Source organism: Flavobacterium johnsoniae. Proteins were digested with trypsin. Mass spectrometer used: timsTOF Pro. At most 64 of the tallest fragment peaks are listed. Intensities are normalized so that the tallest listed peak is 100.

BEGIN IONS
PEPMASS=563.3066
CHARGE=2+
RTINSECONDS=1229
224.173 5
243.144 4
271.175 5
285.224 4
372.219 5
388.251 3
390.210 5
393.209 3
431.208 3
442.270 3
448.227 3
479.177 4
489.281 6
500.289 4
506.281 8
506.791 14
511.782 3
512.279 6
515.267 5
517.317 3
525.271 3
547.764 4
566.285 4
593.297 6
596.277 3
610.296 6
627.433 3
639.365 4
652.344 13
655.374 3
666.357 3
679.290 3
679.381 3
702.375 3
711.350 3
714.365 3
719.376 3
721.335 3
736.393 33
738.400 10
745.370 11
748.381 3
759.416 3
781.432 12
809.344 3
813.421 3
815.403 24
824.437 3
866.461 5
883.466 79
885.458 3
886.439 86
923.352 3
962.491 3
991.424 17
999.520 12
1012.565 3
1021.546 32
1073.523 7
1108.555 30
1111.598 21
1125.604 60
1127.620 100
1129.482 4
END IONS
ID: NKFGYQLGAK
Estimated confidence: firm
Chemical formula: C52H80N14O14
Fragment ions: 243.144: b2; 388.251: y4; 390.210: b3; 506.281: y9 2+; 610.296: b5; 679.381: y6; 719.376: y7-NH3; 721.335: b6-NH3; 736.393: y7; 883.466: y8; 1125.604: precursor